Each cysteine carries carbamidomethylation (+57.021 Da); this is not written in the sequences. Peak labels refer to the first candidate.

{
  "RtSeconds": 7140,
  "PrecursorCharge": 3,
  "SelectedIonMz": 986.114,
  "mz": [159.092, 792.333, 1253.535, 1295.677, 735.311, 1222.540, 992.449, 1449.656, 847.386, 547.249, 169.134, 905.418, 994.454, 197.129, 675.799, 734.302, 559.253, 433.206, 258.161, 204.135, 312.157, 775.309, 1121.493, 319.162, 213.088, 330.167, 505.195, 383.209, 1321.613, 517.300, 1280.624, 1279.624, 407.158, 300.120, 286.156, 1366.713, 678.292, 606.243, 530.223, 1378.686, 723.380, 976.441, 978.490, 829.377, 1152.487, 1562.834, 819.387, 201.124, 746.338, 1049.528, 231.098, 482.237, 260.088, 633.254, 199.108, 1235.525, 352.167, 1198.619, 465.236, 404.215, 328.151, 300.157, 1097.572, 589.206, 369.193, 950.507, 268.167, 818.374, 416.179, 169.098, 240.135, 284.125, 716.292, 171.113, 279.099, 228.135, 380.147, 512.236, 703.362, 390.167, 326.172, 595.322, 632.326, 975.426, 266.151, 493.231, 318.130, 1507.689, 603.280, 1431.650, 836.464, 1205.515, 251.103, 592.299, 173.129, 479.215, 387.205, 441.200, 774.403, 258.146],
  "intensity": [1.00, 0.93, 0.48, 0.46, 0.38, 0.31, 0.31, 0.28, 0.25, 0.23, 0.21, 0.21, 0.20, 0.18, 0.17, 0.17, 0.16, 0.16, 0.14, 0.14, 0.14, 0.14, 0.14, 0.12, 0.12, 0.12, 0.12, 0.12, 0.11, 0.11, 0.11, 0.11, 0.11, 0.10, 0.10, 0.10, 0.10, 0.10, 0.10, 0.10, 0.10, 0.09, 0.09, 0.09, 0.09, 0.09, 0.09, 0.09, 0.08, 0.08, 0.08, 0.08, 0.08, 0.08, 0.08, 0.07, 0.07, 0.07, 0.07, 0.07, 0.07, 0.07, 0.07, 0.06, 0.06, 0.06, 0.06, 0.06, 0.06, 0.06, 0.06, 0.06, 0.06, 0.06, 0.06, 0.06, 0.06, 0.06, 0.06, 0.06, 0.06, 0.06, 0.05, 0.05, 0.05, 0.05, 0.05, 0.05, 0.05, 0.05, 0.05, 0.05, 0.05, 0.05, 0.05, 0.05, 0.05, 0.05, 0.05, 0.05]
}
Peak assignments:
- 159.092: immonium W
- 169.134: internal PV-28
- 171.113: a2
- 173.129: internal VT-28
- 197.129: internal PV
- 199.108: b2
- 201.124: internal VT
- 204.135: y2
- 213.088: internal DP
- 228.135: internal IGG
- 231.098: internal TE
- 240.135: internal SIG-18
- 251.103: internal YD-28
- 258.146: internal SIG
- 258.161: internal VW-28
- 260.088: internal SGD
- 279.099: internal YD
- 286.156: internal VW
- 300.120: internal TES-18
- 300.157: a3
- 312.157: internal DPV
- 318.130: internal TES
- 319.162: y3
- 328.151: b3
- 330.167: internal VTE
- 369.193: internal WVT-18
- 383.209: internal PVW
- 387.205: internal WVT
- 390.167: internal PEY
- 407.158: internal YDQ
- 416.179: y4-17
- 433.206: y4
- 505.195: internal PEYD
- 530.223: y5-17
- 547.249: y5
- 606.243: b5
- 633.254: internal PEYDQ
- 678.292: y6
- 716.292: b6-18
- 734.302: b6
- 735.311: y7
- 746.338: internal PEYDQL
- 775.309: y8-17
- 792.333: y8
- 819.387: a7
- 829.377: b7-18
- 847.386: b7
- 905.418: y9
- 975.426: y10-17
- 976.441: b8-18
- 992.449: y10
- 994.454: b8
- 1121.493: y11
- 1205.515: y12-17
- 1222.540: y12
- 1235.525: b11-18
- 1253.535: b11
- 1321.613: y13
- 1431.650: b13-18
- 1449.656: b13
- 1507.689: y14
Peptide matches:
1. TPEYDQLFSGDPVWVTESIGGMNNDGK, almost certain
Calculated mass: 2955.3233 Da
Intensity explained: 74%
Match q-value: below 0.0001
From protein: Formate acetyltransferase (pflB, D5RDZ7)
Residues: 308-334
Protein's organism: Fusobacterium nucleatum
Neutral mass: 2955.320 Da
Order not fixed by the main ion series: T1-P2, Y4-D5, S9-D11, P12-V13, G26-K27
Another precursor seems to contribute: GFDPAAPDVEAPDLPVAPTFNIQLGSYR [z=3] - y4 482.237, b6 559.253, y5 595.322, y6 723.380, y7 836.464, y8 950.507, y9 1097.572, y10 1198.619, y11 1295.677, y12 1366.713, y14 1562.834

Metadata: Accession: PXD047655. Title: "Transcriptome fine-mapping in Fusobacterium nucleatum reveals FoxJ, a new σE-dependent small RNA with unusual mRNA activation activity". Organism of origin: Fusobacterium nucleatum subsp. nucleatum ATCC 23726. Enzyme: trypsin. Setup: Orbitrap Fusion, HCD.